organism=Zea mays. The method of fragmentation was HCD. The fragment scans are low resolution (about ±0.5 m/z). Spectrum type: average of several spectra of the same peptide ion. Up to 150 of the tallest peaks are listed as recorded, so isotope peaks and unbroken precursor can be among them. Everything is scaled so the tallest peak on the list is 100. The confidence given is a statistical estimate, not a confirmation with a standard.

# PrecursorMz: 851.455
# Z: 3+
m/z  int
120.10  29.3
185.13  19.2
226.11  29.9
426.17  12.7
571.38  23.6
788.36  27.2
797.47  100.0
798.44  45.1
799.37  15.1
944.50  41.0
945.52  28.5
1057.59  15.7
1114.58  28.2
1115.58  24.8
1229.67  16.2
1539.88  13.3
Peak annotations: y5 571.38 | y7 +PE 797.47 | y8 +F 944.50 | y9 +L 1057.59 | y10 +G 1114.58 | y15 1539.88 | b7 788.36 | imm F 120.10 | y7 isotope 798.44 | y8 isotope 945.52 | y10 isotope 1115.58
Candidate peptides:
* VDTHSFTPKPGEAAGLFPEAVLLR [strong, 90%]
Calculated mass: 2551.3435 Da; Intensity explained: 80%; Backbone bonds with an ion: 7 of 23; Residues the ladder does not order: V1-T7, P8-K9, P10-A14, P18-E19, A20-R24